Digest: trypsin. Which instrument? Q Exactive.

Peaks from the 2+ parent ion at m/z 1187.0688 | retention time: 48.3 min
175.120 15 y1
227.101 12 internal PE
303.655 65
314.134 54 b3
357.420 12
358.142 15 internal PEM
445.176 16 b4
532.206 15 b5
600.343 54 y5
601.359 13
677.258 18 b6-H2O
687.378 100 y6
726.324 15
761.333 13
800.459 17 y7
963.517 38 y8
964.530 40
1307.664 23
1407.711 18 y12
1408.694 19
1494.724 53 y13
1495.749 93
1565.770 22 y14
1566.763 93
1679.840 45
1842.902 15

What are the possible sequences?
SPEMSYLASTDDIYISPSQIR
Reliability: almost certain

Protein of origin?
Transcription termination factor Rho (rho, A0A081V4G5, Burkholderia cepacia), residues 67 to 87; number of other genes with the same peptide: 1.

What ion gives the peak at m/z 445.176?
The identity of the m/z 445.176 peak is b4: the first 4 residues (SPEM), charge 1+.